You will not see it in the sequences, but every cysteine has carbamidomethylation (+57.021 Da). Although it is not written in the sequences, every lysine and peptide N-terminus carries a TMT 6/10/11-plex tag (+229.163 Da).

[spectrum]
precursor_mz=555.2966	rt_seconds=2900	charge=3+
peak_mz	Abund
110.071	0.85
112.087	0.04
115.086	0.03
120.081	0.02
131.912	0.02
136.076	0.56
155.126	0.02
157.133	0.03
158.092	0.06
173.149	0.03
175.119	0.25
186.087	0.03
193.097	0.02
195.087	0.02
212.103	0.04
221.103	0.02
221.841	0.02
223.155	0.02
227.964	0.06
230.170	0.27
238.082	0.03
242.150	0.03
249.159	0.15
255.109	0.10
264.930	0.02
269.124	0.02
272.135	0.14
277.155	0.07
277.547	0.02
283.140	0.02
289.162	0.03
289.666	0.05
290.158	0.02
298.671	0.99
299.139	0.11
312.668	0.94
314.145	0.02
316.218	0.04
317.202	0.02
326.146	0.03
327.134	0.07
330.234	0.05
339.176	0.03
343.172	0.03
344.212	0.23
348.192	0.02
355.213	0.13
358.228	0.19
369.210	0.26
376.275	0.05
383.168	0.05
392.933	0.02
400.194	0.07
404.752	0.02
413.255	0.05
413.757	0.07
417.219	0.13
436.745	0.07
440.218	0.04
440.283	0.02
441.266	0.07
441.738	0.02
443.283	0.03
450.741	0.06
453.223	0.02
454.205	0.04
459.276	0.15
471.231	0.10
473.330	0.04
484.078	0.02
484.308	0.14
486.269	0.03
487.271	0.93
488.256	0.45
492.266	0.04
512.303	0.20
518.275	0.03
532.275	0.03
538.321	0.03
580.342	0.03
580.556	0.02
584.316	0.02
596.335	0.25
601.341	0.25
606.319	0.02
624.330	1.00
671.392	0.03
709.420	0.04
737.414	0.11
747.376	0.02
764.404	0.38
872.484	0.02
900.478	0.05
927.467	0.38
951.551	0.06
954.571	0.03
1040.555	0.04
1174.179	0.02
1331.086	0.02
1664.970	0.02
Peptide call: QEHIYYIAGANR, 0.99
Formula: C72[13C]4H115N20[15N]O21 | Calculated monoisotopic mass: 1662.8681 Da | Precursor error: -0.1 ppm | Bonds covered: 10 of 11 | Source protein: Heat shock protein 83 (Gp93, Q9VAY2) | Location: 532-543 | Observed mass: 1662.868 Da | Residues the ladder does not order: G9-A10
Identified fragments: {"y1": 175.119, "y2": 289.162, "y4": 417.219, "y5": 488.256, "y6": 601.341, "y7": 764.404, "y8": 927.467, "y9": 1040.555, "b1": 358.228, "b2": 487.271, "b3": 624.330, "b3++": 312.668, "b4": 737.414, "b4++": 369.210, "b5": 900.478, "b5++": 450.741, "b6++": 532.275, "y1-NH3": 158.092, "y2-NH3": 272.135, "y3-NH3": 343.172, "y4-NH3": 400.194, "y5-NH3": 471.231, "y6-NH3": 584.316, "y7-NH3": 747.376, "b3-H2O": 606.319, "b5-H2O++": 441.738, "a1": 330.234, "a2": 459.276, "a3": 596.335, "a4": 709.420, "a5": 872.484, "int AN": 186.087, "int IAG": 242.150, "int IY-CO": 249.159, "int IY": 277.155, "int YY-CO": 299.139, "int AGAN": 314.145, "int YY": 327.134, "int YIA": 348.192, "int IYY": 440.218, "imm H": 110.071, "imm R-NH3": 112.087, "imm Y": 136.076, "tag ion": 230.170}

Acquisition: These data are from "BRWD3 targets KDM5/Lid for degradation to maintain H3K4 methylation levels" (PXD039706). The biological source of the sample is Drosophila melanogaster. Recorded for this sample: material: embryos; time: 18-24 h after egg laying; extract: anti-HA immunoprecipitation; mixed conditions: BRWD3-HA IP and Oregon-R control IP, 3 replicates each. Enzymatic digestion was performed using trypsin. The instrument was Orbitrap Fusion, and the fragmentation method was HCD.